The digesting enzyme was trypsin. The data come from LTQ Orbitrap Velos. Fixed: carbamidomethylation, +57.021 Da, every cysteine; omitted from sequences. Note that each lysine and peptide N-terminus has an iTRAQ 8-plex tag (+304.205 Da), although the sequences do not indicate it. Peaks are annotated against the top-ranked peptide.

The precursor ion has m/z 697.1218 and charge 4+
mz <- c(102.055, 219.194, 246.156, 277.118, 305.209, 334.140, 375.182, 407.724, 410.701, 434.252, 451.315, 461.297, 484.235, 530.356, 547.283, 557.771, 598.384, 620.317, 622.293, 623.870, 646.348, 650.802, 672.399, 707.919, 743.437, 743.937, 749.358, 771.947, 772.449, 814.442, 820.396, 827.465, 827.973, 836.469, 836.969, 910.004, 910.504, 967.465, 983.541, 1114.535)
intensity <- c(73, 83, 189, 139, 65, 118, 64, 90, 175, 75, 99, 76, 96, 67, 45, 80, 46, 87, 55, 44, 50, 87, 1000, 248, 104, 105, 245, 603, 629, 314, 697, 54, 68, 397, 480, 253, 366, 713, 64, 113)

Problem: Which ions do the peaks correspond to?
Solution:
y2 +AR 246.156
y5 +VSD 547.283
y6 +V 646.348
y8 +PA 814.442
y8++ 407.724
y9++ +K 623.870
y10++ +P 672.399
y11++ +A 707.919
y12++ +A 743.437
y13++ +G 771.947
y14++ +E 836.469
y15++ +F 910.004
y16++ +F 983.541
b1 +E 434.252
b3 +GE 620.317
b4 +E 749.358
b5 +A 820.396
b6 +F 967.465
b7 +F 1114.535
y14-H2O++ 827.465
internal FE 277.118
internal FEG 334.140
internal PK 530.356
E immonium 102.055
y12++ isotope 743.937
y13++ isotope 772.449
y14-H2O++ isotope 827.973
y14++ isotope 836.969
y15++ isotope 910.504

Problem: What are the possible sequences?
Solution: EGEEAFFEGAAPKPAVVSDAR (almost certain, 99%)

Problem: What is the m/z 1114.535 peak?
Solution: mz=1114.535; ion=b7; description=the first 7 residues (EGEEAFF), charge 1+

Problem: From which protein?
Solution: 60S ribosomal protein L6 (PTTT1_LOCUS46281, A0A8J9TCI9), residues 131 to 151.

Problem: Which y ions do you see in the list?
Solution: y2, y5, y6, y8, y9, y10, y11, y12, y13, y14, y15 and y16.

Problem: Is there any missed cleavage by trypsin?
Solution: Zero missed sites.